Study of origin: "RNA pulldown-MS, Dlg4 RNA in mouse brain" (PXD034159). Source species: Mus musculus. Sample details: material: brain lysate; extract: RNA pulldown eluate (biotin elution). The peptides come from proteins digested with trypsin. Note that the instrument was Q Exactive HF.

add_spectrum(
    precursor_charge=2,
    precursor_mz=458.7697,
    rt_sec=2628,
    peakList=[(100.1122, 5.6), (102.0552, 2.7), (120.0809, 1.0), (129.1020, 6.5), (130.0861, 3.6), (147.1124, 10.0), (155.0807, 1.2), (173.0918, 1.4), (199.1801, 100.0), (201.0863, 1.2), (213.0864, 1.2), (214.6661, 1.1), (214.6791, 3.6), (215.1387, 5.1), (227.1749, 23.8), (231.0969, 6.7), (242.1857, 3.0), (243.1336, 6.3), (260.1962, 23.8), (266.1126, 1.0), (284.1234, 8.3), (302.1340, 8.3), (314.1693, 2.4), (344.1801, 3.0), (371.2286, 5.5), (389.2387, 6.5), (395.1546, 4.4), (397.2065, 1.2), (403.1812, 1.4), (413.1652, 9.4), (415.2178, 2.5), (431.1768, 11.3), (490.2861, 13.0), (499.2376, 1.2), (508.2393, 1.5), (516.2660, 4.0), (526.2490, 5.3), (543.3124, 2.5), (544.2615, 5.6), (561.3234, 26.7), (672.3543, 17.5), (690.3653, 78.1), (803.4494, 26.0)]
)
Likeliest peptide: LLEATELK
Chance of being right: 99%
Modifications: none
Calculated monoisotopic mass: 915.5277 Da
Backbone bonds with an ion: 7 of 7
Protein match: Spectrin alpha chain, non-erythrocytic 1 (Sptan1, P16546)
Location: 663-670
Species: Mus musculus
Observed mass: 915.525 Da
Order not shown by the fragments: none
Labelled peaks:
- 102.0552: immonium E
- 129.1020: y1-18
- 130.0861: y1-17
- 147.1124: y1
- 155.0807: internal AT-18
- 173.0918: internal AT
- 199.1801: a2
- 201.0863: internal EA
- 213.0864: internal TE-18
- 215.1387: internal LE-28
- 227.1749: b2
- 231.0969: internal TE
- 242.1857: y2-18
- 243.1336: internal LE
- 260.1962: y2
- 284.1234: internal EAT-18
- 302.1340: internal EAT
- 314.1693: internal LEA
- 344.1801: internal TEL
- 371.2286: y3-18
- 389.2387: y3
- 415.2178: internal LEAT
- 431.1768: internal EATE
- 490.2861: y4
- 543.3124: y5-18
- 561.3234: y5
- 672.3543: y6-18
- 690.3653: y6
- 803.4494: y7